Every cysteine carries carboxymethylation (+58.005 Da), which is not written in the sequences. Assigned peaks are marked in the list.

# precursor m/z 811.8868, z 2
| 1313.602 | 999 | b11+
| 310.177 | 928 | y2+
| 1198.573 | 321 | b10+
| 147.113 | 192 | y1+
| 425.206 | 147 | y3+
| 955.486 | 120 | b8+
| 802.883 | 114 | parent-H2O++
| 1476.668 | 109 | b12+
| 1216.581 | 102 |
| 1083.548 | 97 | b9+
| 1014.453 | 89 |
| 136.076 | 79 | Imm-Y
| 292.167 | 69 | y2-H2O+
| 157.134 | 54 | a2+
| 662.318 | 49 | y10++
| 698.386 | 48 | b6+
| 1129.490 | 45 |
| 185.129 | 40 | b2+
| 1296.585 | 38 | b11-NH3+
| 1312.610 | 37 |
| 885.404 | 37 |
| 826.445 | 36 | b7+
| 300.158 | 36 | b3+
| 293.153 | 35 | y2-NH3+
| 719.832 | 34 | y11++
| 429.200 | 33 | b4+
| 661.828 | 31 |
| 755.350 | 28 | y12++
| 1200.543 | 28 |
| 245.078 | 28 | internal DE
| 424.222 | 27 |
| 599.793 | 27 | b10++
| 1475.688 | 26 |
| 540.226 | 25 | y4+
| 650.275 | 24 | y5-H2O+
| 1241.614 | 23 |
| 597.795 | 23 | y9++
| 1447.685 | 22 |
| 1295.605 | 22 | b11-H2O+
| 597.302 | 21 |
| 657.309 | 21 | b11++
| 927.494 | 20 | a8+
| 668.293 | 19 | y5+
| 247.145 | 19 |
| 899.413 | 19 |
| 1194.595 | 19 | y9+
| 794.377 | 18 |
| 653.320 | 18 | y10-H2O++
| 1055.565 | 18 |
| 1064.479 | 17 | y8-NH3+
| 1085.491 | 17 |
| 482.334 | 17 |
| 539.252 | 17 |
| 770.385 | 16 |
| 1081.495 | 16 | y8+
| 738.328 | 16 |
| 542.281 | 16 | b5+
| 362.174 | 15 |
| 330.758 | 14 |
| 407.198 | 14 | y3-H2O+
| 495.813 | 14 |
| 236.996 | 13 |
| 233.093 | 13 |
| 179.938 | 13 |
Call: LADELRQEQDN(+0.98)YK
Reliability: near certain, 99%
Chemical formula: C68H107N19O27
Theoretical neutral mass: 1621.7584 Da
Share of listed intensity explained: 84%
Bond coverage: 12 of 12
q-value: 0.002
Organism: Mytilus edulis
Neutral mass: 1621.759 Da

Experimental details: The sample analysed here came from Mytilus edulis. Digestion: trypsin. Source instrument: Orbitrap Fusion.